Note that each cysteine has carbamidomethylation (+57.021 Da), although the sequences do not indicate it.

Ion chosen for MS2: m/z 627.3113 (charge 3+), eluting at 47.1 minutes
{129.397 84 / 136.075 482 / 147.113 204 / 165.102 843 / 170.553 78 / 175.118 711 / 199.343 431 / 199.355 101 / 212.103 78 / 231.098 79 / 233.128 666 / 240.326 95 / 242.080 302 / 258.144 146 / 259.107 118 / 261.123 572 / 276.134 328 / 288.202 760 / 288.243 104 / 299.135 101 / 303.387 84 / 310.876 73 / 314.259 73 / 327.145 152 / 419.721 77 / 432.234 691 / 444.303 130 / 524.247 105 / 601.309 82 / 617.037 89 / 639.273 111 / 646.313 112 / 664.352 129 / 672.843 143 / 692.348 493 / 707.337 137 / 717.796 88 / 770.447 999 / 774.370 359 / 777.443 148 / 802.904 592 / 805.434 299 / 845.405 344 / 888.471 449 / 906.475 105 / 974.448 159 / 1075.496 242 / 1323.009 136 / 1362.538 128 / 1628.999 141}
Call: RFQPYLTEAQENDLR
Estimated confidence: 99%
Modified residues: none | Monoisotopic mass: 1878.9224 Da | Error: -5.5 ppm | Intensity explained: 42% | Taxon: Schistosoma mansoni | Observed mass: 1878.912 Da | Specificity: one end was not made by the enzyme | Order not shown by the fragments: R1-Q3, P4-Y5, E11-D13
Peak annotations:
- 175.12: y1
- 288.20: y2
- 646.31: y5
- 774.37: y6
- 845.41: y7
- 974.45: y8
- 1075.50: y9
- 432.23: b3
- 692.35: b5
- 805.43: b6
- 906.48: b7
- 888.47: b7-H2O
- 664.35: a5
- 777.44: a6
- 136.08: immonium Y

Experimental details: Species: Schistosoma mansoni. Sample conditions: material: esophageal fragment of adult worm; time: adult, 45 days after mouse infection. Peptides were produced with trypsin as the protease. MS/MS acquired on Q Exactive HF.